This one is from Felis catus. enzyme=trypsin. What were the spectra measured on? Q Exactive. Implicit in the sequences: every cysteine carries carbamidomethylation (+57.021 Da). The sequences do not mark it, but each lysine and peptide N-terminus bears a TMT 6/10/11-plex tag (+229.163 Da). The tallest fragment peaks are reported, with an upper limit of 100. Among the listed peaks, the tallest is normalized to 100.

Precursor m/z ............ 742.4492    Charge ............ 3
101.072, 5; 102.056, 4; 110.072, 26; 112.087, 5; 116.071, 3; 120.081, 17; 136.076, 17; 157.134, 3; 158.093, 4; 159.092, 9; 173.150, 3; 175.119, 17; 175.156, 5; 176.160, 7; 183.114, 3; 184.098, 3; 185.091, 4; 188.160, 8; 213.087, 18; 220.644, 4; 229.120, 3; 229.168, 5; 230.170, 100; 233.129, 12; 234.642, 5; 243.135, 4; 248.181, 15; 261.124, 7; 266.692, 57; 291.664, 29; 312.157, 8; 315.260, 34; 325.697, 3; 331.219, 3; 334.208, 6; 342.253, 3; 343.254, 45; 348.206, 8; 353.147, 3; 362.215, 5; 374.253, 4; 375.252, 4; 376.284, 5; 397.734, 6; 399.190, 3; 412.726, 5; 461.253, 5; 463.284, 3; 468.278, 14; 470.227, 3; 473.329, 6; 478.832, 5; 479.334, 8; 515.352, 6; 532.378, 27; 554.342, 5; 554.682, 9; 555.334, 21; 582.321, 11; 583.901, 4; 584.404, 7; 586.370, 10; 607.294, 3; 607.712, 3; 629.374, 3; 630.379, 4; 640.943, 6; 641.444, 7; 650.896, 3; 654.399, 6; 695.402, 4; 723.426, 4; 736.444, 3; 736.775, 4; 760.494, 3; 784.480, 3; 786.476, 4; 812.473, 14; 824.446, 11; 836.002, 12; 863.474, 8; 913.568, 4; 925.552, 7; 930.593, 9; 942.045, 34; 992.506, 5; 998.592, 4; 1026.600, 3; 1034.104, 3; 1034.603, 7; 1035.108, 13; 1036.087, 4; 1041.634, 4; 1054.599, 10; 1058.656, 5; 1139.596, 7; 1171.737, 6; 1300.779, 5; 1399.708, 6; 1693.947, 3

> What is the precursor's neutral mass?
2224.326 Da, from (m/z − 1.00728) × 3.

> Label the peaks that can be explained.
175.119 is y(1) | 532.378 is y(2) | 266.692 is y(2)²⁺ | 760.494 is y(4) | 930.593 is y(6) | 1058.656 is y(7) | 1171.737 is y(8) | 586.370 is y(8)²⁺ | 1300.779 is y(9) | 650.896 is y(9)²⁺ | 786.476 is y(12)²⁺ | 836.002 is y(13)²⁺ | 942.045 is y(15)²⁺ | 343.254 is b(1) | 555.334 is b(3) | 654.399 is b(4) | 812.473 is b(6) | 925.552 is b(7) | 1054.599 is b(8) | 1693.947 is b(14) | 158.093 is y(1)-NH3 | 515.352 is y(2)-NH3 | 630.379 is y(3)-NH3 | 913.568 is y(6)-NH3 | 1041.634 is y(7)-NH3 | 723.426 is b(5)-H2O | 315.260 is a(1) | 784.480 is a(6) | 1026.600 is a(8) | 736.444 is precursor-H2O³⁺ | 736.775 is precursor-NH3³⁺ | 312.157 is internal PDV | 399.190 is internal PDVS | 470.227 is internal PDVSA | 101.072 is imm(Q) | 102.056 is imm(E) | 112.087 is imm(R-NH3) | 230.170 is intact tag

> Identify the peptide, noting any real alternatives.
LPDVSALELQGLIDKR
ID confidence: almost certain, 99%

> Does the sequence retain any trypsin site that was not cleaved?
1 missed, following K15.

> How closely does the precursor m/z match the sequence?
We calculate m/z 742.4472, so the error is +2.7 ppm.